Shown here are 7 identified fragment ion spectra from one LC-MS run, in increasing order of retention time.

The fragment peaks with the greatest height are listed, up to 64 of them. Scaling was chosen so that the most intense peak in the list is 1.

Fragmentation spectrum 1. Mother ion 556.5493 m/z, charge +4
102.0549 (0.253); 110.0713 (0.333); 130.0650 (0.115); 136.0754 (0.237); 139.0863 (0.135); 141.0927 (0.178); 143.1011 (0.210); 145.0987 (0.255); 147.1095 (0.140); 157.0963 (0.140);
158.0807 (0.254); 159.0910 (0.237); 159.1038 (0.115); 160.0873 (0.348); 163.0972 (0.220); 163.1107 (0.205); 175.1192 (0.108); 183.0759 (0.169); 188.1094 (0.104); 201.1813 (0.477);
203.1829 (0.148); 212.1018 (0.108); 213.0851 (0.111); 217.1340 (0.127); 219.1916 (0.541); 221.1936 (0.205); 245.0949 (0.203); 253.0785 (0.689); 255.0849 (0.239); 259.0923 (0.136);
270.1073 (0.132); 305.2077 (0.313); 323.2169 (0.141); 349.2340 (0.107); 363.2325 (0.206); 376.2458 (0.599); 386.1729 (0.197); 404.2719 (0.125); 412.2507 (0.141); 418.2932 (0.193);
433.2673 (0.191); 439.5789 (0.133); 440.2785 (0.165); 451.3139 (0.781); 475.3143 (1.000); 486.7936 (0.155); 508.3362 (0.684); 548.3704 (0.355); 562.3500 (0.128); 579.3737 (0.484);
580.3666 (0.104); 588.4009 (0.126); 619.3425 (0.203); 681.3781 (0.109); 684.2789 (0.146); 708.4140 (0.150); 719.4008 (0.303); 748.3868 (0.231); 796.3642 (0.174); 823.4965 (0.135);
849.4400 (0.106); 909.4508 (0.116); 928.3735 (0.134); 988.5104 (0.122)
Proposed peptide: (itraq8)-AVPM(ox)PDGLADDIEAGK(itraq8)
Confidence: confident
Formula: C82[13C]14H159N23[15N]2O32S
Cleavages seen: 7 of 15
Fragment matches:
102.0549 (0.253) imm. E; 110.0713 (0.333) ?; 130.0650 (0.115) ?; 136.0754 (0.237) ?; 139.0863 (0.135) ?; 141.0927 (0.178) ?; 143.1011 (0.210) ?; 145.0987 (0.255) ?; 147.1095 (0.140) ?; 157.0963 (0.140) ?;
158.0807 (0.254) ?; 159.0910 (0.237) ?; 159.1038 (0.115) ?; 160.0873 (0.348) ?; 163.0972 (0.220) ?; 163.1107 (0.205) ?; 175.1192 (0.108) ?; 183.0759 (0.169) ?; 188.1094 (0.104) ?; 201.1813 (0.477) ?;
203.1829 (0.148) ?; 212.1018 (0.108) ?; 213.0851 (0.111) ?; 217.1340 (0.127) ?; 219.1916 (0.541) ?; 221.1936 (0.205) ?; 245.0949 (0.203) ?; 253.0785 (0.689) ?; 255.0849 (0.239) ?; 259.0923 (0.136) ?;
270.1073 (0.132) internal PDG; 305.2077 (0.313) cleaved tag; 323.2169 (0.141) ?; 349.2340 (0.107) ?; 363.2325 (0.206) ?; 376.2458 (0.599) b1; 386.1729 (0.197) ?; 404.2719 (0.125) ?; 412.2507 (0.141) ?; 418.2932 (0.193) ?;
433.2673 (0.191) ?; 439.5789 (0.133) ?; 440.2785 (0.165) ?; 451.3139 (0.781) y1; 475.3143 (1.000) b2; 486.7936 (0.155) ?; 508.3362 (0.684) y2; 548.3704 (0.355) ?; 562.3500 (0.128) y3-NH3; 579.3737 (0.484) y3;
580.3666 (0.104) ?; 588.4009 (0.126) ?; 619.3425 (0.203) ?; 681.3781 (0.109) ?; 684.2789 (0.146) ?; 708.4140 (0.150) y4; 719.4008 (0.303) b4; 748.3868 (0.231) ?; 796.3642 (0.174) ?; 823.4965 (0.135) ?;
849.4400 (0.106) ?; 909.4508 (0.116) ?; 928.3735 (0.134) ?; 988.5104 (0.122) ?

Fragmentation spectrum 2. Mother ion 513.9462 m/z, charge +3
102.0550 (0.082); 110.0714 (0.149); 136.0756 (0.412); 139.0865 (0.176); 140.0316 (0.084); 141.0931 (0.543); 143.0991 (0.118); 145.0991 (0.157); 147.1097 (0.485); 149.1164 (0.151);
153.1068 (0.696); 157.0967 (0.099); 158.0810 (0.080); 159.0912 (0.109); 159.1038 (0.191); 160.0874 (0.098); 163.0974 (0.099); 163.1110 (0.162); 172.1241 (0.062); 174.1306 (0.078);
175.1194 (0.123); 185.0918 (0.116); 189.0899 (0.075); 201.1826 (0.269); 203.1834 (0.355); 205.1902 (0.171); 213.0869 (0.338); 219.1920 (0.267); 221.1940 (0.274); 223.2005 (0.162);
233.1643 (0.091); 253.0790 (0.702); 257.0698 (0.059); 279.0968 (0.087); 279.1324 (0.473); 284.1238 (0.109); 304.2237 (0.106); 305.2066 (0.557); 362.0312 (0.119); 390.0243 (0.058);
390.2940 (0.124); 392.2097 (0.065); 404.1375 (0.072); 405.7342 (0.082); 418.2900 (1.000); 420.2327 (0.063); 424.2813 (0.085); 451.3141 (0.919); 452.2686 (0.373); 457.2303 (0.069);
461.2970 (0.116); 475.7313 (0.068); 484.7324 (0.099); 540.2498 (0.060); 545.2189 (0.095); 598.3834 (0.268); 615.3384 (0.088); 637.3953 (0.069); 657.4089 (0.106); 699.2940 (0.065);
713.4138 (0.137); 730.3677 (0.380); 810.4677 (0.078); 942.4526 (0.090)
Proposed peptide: (itraq8)-FYDPDFK(itraq8)
Confidence: confident
Formula: C60[13C]14H106N14[15N]2O19
Cleavages seen: 5 of 6
Protein's organism: Penaeus vannamei
Fragment matches:
102.0550 (0.082) ?; 110.0714 (0.149) ?; 136.0756 (0.412) imm. Y; 139.0865 (0.176) ?; 140.0316 (0.084) ?; 141.0931 (0.543) ?; 143.0991 (0.118) ?; 145.0991 (0.157) ?; 147.1097 (0.485) ?; 149.1164 (0.151) ?;
153.1068 (0.696) ?; 157.0967 (0.099) ?; 158.0810 (0.080) ?; 159.0912 (0.109) ?; 159.1038 (0.191) ?; 160.0874 (0.098) ?; 163.0974 (0.099) ?; 163.1110 (0.162) ?; 172.1241 (0.062) ?; 174.1306 (0.078) ?;
175.1194 (0.123) ?; 185.0918 (0.116) ?; 189.0899 (0.075) ?; 201.1826 (0.269) ?; 203.1834 (0.355) ?; 205.1902 (0.171) ?; 213.0869 (0.338) ?; 219.1920 (0.267) ?; 221.1940 (0.274) ?; 223.2005 (0.162) ?;
233.1643 (0.091) ?; 253.0790 (0.702) ?; 257.0698 (0.059) ?; 279.0968 (0.087) ?; 279.1324 (0.473) ?; 284.1238 (0.109) ?; 304.2237 (0.106) ?; 305.2066 (0.557) ?; 362.0312 (0.119) ?; 390.0243 (0.058) ?;
390.2940 (0.124) ?; 392.2097 (0.065) ?; 404.1375 (0.072) ?; 405.7342 (0.082) y4++; 418.2900 (1.000) ?; 420.2327 (0.063) ?; 424.2813 (0.085) a1; 451.3141 (0.919) y1; 452.2686 (0.373) ?; 457.2303 (0.069) ?;
461.2970 (0.116) ?; 475.7313 (0.068) ?; 484.7324 (0.099) ?; 540.2498 (0.060) ?; 545.2189 (0.095) ?; 598.3834 (0.268) y2; 615.3384 (0.088) b2; 637.3953 (0.069) ?; 657.4089 (0.106) ?; 699.2940 (0.065) ?;
713.4138 (0.137) y3; 730.3677 (0.380) b3; 810.4677 (0.078) y4; 942.4526 (0.090) b5

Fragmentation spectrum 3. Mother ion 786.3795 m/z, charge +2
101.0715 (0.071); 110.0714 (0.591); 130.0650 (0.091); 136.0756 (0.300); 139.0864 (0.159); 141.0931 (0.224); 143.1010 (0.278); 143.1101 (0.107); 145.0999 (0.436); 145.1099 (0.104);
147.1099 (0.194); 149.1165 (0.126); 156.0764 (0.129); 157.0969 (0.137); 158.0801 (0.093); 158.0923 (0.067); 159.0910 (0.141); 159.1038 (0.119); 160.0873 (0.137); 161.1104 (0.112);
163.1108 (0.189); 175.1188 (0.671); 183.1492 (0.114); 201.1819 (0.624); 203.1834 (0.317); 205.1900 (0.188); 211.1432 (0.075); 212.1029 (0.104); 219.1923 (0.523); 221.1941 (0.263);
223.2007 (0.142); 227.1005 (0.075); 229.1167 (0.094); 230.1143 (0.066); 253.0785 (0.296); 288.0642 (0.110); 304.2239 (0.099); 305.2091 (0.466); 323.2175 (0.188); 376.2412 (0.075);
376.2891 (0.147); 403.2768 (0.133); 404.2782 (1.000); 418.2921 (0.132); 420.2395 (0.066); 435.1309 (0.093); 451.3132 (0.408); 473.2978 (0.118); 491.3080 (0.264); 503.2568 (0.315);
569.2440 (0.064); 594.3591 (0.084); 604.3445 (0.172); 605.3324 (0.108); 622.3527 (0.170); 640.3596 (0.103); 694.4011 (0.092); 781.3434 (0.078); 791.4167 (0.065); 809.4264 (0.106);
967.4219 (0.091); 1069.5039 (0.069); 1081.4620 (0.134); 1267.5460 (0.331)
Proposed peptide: (itraq8)-WNWYDVNDR
Confidence: confident
Formula: C65[13C]7H98N19[15N]O20
Cleavages seen: 5 of 8
Protein's organism: Penaeus vannamei
Fragment matches:
101.0715 (0.071) ?; 110.0714 (0.591) ?; 130.0650 (0.091) ?; 136.0756 (0.300) imm. Y; 139.0864 (0.159) ?; 141.0931 (0.224) ?; 143.1010 (0.278) ?; 143.1101 (0.107) ?; 145.0999 (0.436) ?; 145.1099 (0.104) ?;
147.1099 (0.194) ?; 149.1165 (0.126) ?; 156.0764 (0.129) ?; 157.0969 (0.137) ?; 158.0801 (0.093) ?; 158.0923 (0.067) y1-NH3; 159.0910 (0.141) imm. W; 159.1038 (0.119) ?; 160.0873 (0.137) ?; 161.1104 (0.112) ?;
163.1108 (0.189) ?; 175.1188 (0.671) y1; 183.1492 (0.114) ?; 201.1819 (0.624) ?; 203.1834 (0.317) ?; 205.1900 (0.188) ?; 211.1432 (0.075) ?; 212.1029 (0.104) ?; 219.1923 (0.523) ?; 221.1941 (0.263) ?;
223.2007 (0.142) ?; 227.1005 (0.075) ?; 229.1167 (0.094) ?; 230.1143 (0.066) ?; 253.0785 (0.296) ?; 288.0642 (0.110) ?; 304.2239 (0.099) ?; 305.2091 (0.466) cleaved tag; 323.2175 (0.188) ?; 376.2412 (0.075) ?;
376.2891 (0.147) ?; 403.2768 (0.133) ?; 404.2782 (1.000) ?; 418.2921 (0.132) ?; 420.2395 (0.066) ?; 435.1309 (0.093) ?; 451.3132 (0.408) ?; 473.2978 (0.118) ?; 491.3080 (0.264) ?; 503.2568 (0.315) y4;
569.2440 (0.064) ?; 594.3591 (0.084) ?; 604.3445 (0.172) ?; 605.3324 (0.108) b2; 622.3527 (0.170) ?; 640.3596 (0.103) ?; 694.4011 (0.092) ?; 781.3434 (0.078) y6; 791.4167 (0.065) b3; 809.4264 (0.106) ?;
967.4219 (0.091) y7; 1069.5039 (0.069) b5; 1081.4620 (0.134) y8; 1267.5460 (0.331) ?

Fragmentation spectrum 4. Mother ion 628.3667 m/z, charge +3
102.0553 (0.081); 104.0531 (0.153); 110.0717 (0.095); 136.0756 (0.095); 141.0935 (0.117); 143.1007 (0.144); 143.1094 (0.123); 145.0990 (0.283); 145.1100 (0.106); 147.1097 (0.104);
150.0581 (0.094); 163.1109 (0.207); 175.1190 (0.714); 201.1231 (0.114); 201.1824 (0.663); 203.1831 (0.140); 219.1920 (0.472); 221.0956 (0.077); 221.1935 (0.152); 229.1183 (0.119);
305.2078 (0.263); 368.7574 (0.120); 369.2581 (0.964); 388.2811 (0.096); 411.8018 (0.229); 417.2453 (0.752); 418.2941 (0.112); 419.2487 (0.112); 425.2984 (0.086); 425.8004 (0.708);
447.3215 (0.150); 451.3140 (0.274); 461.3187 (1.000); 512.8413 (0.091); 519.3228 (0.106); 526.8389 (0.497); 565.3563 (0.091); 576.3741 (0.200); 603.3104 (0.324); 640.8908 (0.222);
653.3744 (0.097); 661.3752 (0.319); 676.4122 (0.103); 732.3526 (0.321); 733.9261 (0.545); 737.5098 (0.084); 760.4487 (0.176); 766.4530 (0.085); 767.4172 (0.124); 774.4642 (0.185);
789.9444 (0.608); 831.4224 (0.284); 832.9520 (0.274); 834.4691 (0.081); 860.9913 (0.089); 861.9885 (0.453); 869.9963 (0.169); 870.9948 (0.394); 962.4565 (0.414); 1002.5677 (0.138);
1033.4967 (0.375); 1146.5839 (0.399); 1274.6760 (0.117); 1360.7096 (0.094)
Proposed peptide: (itraq8)-K(itraq8)LAMVEADLER
Confidence: confident
Formula: C68[13C]14H143N21[15N]2O24S
Cleavages seen: 9 of 10
Fragment matches:
102.0553 (0.081) imm. E; 104.0531 (0.153) imm. M; 110.0717 (0.095) ?; 136.0756 (0.095) ?; 141.0935 (0.117) ?; 143.1007 (0.144) ?; 143.1094 (0.123) ?; 145.0990 (0.283) ?; 145.1100 (0.106) ?; 147.1097 (0.104) ?;
150.0581 (0.094) ?; 163.1109 (0.207) ?; 175.1190 (0.714) y1; 201.1231 (0.114) internal VE-CO; 201.1824 (0.663) ?; 203.1831 (0.140) ?; 219.1920 (0.472) ?; 221.0956 (0.077) ?; 221.1935 (0.152) ?; 229.1183 (0.119) internal VE;
305.2078 (0.263) ?; 368.7574 (0.120) ?; 369.2581 (0.964) b1++; 388.2811 (0.096) ?; 411.8018 (0.229) ?; 417.2453 (0.752) y3; 418.2941 (0.112) ?; 419.2487 (0.112) ?; 425.2984 (0.086) ?; 425.8004 (0.708) b2++;
447.3215 (0.150) ?; 451.3140 (0.274) ?; 461.3187 (1.000) b3++; 512.8413 (0.091) ?; 519.3228 (0.106) ?; 526.8389 (0.497) b4++; 565.3563 (0.091) ?; 576.3741 (0.200) b5++; 603.3104 (0.324) y5; 640.8908 (0.222) b6++;
653.3744 (0.097) ?; 661.3752 (0.319) ?; 676.4122 (0.103) b7++; 732.3526 (0.321) y6; 733.9261 (0.545) b8++; 737.5098 (0.084) b1; 760.4487 (0.176) ?; 766.4530 (0.085) ?; 767.4172 (0.124) ?; 774.4642 (0.185) ?;
789.9444 (0.608) ?; 831.4224 (0.284) y7; 832.9520 (0.274) ?; 834.4691 (0.081) ?; 860.9913 (0.089) ?; 861.9885 (0.453) ?; 869.9963 (0.169) ?; 870.9948 (0.394) ?; 962.4565 (0.414) y8; 1002.5677 (0.138) ?;
1033.4967 (0.375) y9; 1146.5839 (0.399) y10; 1274.6760 (0.117) ?; 1360.7096 (0.094) ?
Apparently also in the isolation window: (itraq8)-NLEILDLSDNK(itraq8), 3+, precursor 628.03. Ions: y1 451.3140, y2 565.3563, b3 661.3752, y4 767.4172, b4 774.4642, b6 1002.5677

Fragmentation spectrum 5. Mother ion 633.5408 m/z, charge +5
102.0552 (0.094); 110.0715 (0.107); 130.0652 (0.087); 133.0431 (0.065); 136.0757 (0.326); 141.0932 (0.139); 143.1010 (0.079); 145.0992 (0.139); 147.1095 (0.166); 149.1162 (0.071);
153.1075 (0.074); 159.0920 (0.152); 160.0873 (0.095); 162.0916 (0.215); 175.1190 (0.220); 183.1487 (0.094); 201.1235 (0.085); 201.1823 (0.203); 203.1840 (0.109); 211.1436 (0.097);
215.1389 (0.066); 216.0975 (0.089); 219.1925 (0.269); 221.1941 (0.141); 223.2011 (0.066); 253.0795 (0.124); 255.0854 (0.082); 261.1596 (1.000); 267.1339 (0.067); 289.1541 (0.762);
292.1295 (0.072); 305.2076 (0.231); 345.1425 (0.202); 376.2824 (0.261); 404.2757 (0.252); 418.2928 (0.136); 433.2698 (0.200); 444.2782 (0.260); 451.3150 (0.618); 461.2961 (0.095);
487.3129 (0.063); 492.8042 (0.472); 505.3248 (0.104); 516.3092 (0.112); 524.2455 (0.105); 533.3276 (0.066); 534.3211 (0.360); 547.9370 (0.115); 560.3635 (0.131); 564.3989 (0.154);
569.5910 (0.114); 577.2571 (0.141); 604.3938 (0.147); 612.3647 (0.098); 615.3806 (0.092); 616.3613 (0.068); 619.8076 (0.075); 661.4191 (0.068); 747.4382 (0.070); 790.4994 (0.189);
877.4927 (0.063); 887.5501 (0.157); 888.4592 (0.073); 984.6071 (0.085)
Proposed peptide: (itraq8)-QTVNQGSEAELTC(cam)IVTGSPPPEIK(itraq8)
Confidence: fairly confident
Formula: C122[13C]14H227N35[15N]2O46S
Cleavages seen: 8 of 23
Protein's organism: Penaeus vannamei
Fragment matches:
102.0552 (0.094) imm. E; 110.0715 (0.107) ?; 130.0652 (0.087) ?; 133.0431 (0.065) imm. C(cam); 136.0757 (0.326) ?; 141.0932 (0.139) ?; 143.1010 (0.079) ?; 145.0992 (0.139) ?; 147.1095 (0.166) ?; 149.1162 (0.071) ?;
153.1075 (0.074) ?; 159.0920 (0.152) ?; 160.0873 (0.095) ?; 162.0916 (0.215) ?; 175.1190 (0.220) ?; 183.1487 (0.094) ?; 201.1235 (0.085) ?; 201.1823 (0.203) ?; 203.1840 (0.109) ?; 211.1436 (0.097) ?;
215.1389 (0.066) ?; 216.0975 (0.089) ?; 219.1925 (0.269) ?; 221.1941 (0.141) ?; 223.2011 (0.066) ?; 253.0795 (0.124) ?; 255.0854 (0.082) ?; 261.1596 (1.000) ?; 267.1339 (0.067) ?; 289.1541 (0.762) ?;
292.1295 (0.072) ?; 305.2076 (0.231) ?; 345.1425 (0.202) internal GSEA; 376.2824 (0.261) ?; 404.2757 (0.252) ?; 418.2928 (0.136) ?; 433.2698 (0.200) b1; 444.2782 (0.260) y5++; 451.3150 (0.618) y1; 461.2961 (0.095) ?;
487.3129 (0.063) ?; 492.8042 (0.472) y6++; 505.3248 (0.104) ?; 516.3092 (0.112) b2-H2O; 524.2455 (0.105) ?; 533.3276 (0.066) ?; 534.3211 (0.360) b2; 547.9370 (0.115) ?; 560.3635 (0.131) ?; 564.3989 (0.154) y2;
569.5910 (0.114) ?; 577.2571 (0.141) ?; 604.3938 (0.147) ?; 612.3647 (0.098) ?; 615.3806 (0.092) b3-H2O; 616.3613 (0.068) b3-NH3; 619.8076 (0.075) ?; 661.4191 (0.068) ?; 747.4382 (0.070) b4; 790.4994 (0.189) y4;
877.4927 (0.063) ?; 887.5501 (0.157) y5; 888.4592 (0.073) ?; 984.6071 (0.085) y6

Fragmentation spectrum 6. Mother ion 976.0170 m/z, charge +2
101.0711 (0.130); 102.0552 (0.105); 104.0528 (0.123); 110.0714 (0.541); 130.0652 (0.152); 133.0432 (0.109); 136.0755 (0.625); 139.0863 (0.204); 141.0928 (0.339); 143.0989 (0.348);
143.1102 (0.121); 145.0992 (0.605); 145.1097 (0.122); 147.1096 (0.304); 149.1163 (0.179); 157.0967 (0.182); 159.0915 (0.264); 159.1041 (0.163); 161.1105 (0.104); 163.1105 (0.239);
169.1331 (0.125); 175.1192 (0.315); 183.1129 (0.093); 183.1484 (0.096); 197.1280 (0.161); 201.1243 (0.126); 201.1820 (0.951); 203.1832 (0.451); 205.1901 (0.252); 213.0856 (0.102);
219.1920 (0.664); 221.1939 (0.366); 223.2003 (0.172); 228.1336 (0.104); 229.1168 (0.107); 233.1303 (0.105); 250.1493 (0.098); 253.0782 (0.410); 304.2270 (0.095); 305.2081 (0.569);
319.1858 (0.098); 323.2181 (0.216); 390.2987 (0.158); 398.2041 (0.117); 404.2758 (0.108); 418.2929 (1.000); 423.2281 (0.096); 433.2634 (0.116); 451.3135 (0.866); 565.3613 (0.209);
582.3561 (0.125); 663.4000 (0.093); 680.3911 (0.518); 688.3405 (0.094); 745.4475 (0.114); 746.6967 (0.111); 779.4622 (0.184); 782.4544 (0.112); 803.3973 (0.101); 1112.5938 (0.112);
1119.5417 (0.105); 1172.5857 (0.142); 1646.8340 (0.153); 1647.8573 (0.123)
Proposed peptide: (itraq8)-IFDVGFEQEMK(itraq8)
Confidence: fairly confident
Formula: C75[13C]14H139N19[15N]2O25S
Cleavages seen: 7 of 10
Protein's organism: Penaeus vannamei
Fragment matches:
101.0711 (0.130) imm. Q; 102.0552 (0.105) imm. E; 104.0528 (0.123) imm. M; 110.0714 (0.541) ?; 130.0652 (0.152) ?; 133.0432 (0.109) ?; 136.0755 (0.625) ?; 139.0863 (0.204) ?; 141.0928 (0.339) ?; 143.0989 (0.348) ?;
143.1102 (0.121) ?; 145.0992 (0.605) ?; 145.1097 (0.122) ?; 147.1096 (0.304) ?; 149.1163 (0.179) ?; 157.0967 (0.182) ?; 159.0915 (0.264) ?; 159.1041 (0.163) ?; 161.1105 (0.104) ?; 163.1105 (0.239) ?;
169.1331 (0.125) ?; 175.1192 (0.315) ?; 183.1129 (0.093) ?; 183.1484 (0.096) ?; 197.1280 (0.161) ?; 201.1243 (0.126) ?; 201.1820 (0.951) ?; 203.1832 (0.451) ?; 205.1901 (0.252) ?; 213.0856 (0.102) ?;
219.1920 (0.664) ?; 221.1939 (0.366) ?; 223.2003 (0.172) ?; 228.1336 (0.104) ?; 229.1168 (0.107) ?; 233.1303 (0.105) ?; 250.1493 (0.098) ?; 253.0782 (0.410) ?; 304.2270 (0.095) ?; 305.2081 (0.569) ?;
319.1858 (0.098) ?; 323.2181 (0.216) ?; 390.2987 (0.158) a1; 398.2041 (0.117) ?; 404.2758 (0.108) ?; 418.2929 (1.000) b1; 423.2281 (0.096) ?; 433.2634 (0.116) ?; 451.3135 (0.866) y1; 565.3613 (0.209) b2;
582.3561 (0.125) y2; 663.4000 (0.093) ?; 680.3911 (0.518) b3; 688.3405 (0.094) ?; 745.4475 (0.114) ?; 746.6967 (0.111) ?; 779.4622 (0.184) b4; 782.4544 (0.112) ?; 803.3973 (0.101) ?; 1112.5938 (0.112) b7;
1119.5417 (0.105) ?; 1172.5857 (0.142) y7; 1646.8340 (0.153) ?; 1647.8573 (0.123) ?

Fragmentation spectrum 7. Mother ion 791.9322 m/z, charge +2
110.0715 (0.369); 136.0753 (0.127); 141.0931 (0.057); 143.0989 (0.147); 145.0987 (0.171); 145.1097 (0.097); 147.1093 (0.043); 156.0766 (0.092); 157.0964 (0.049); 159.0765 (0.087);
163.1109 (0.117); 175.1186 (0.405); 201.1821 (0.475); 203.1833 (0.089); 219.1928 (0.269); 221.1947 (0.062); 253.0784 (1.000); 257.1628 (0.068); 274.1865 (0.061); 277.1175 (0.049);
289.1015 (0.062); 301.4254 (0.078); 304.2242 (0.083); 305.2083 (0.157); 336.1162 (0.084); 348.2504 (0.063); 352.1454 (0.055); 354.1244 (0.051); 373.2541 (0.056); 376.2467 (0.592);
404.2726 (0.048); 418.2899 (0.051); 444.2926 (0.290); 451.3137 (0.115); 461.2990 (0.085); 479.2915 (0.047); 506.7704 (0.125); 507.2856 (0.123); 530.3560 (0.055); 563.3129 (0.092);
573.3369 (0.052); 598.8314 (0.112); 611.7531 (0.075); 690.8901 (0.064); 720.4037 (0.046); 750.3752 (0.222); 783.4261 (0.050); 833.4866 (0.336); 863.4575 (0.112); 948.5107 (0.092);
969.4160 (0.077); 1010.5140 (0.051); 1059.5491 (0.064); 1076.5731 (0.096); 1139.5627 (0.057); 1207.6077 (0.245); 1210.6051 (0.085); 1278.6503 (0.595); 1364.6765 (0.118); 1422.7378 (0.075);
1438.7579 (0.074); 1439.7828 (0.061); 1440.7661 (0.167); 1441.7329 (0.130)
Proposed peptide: (itraq8)-AMQDLFEAVVR
Confidence: confident
Formula: C63[13C]7H115N18[15N]O20S
Cleavages seen: 10 of 10
Protein's organism: Penaeus vannamei
Fragment matches:
110.0715 (0.369) ?; 136.0753 (0.127) ?; 141.0931 (0.057) ?; 143.0989 (0.147) ?; 145.0987 (0.171) ?; 145.1097 (0.097) ?; 147.1093 (0.043) ?; 156.0766 (0.092) ?; 157.0964 (0.049) ?; 159.0765 (0.087) ?;
163.1109 (0.117) ?; 175.1186 (0.405) y1; 201.1821 (0.475) ?; 203.1833 (0.089) ?; 219.1928 (0.269) ?; 221.1947 (0.062) ?; 253.0784 (1.000) ?; 257.1628 (0.068) y2-NH3; 274.1865 (0.061) y2; 277.1175 (0.049) ?;
289.1015 (0.062) ?; 301.4254 (0.078) ?; 304.2242 (0.083) ?; 305.2083 (0.157) ?; 336.1162 (0.084) ?; 348.2504 (0.063) a1; 352.1454 (0.055) ?; 354.1244 (0.051) ?; 373.2541 (0.056) y3; 376.2467 (0.592) b1;
404.2726 (0.048) ?; 418.2899 (0.051) ?; 444.2926 (0.290) y4; 451.3137 (0.115) ?; 461.2990 (0.085) ?; 479.2915 (0.047) a2; 506.7704 (0.125) ?; 507.2856 (0.123) b2; 530.3560 (0.055) ?; 563.3129 (0.092) ?;
573.3369 (0.052) y5; 598.8314 (0.112) ?; 611.7531 (0.075) ?; 690.8901 (0.064) ?; 720.4037 (0.046) y6; 750.3752 (0.222) b4; 783.4261 (0.050) p-NH3++; 833.4866 (0.336) y7; 863.4575 (0.112) b5; 948.5107 (0.092) y8;
969.4160 (0.077) ?; 1010.5140 (0.051) b6; 1059.5491 (0.064) y9-NH3; 1076.5731 (0.096) y9; 1139.5627 (0.057) b7; 1207.6077 (0.245) y10; 1210.6051 (0.085) b8; 1278.6503 (0.595) ?; 1364.6765 (0.118) ?; 1422.7378 (0.075) ?;
1438.7579 (0.074) ?; 1439.7828 (0.061) ?; 1440.7661 (0.167) ?; 1441.7329 (0.130) ?

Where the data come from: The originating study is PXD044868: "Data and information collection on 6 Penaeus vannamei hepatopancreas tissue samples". The biological material was derived from Penaeus vannamei. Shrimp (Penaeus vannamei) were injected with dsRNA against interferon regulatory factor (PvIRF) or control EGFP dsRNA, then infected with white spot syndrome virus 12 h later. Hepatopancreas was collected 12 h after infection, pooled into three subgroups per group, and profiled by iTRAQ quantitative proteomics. Sample conditions: material: hepatopancreas; treatment: white spot syndrome virus infection; time: 12 h post infection. The proteins were cleaved with trypsin. The peptides were measured on Q Exactive HF.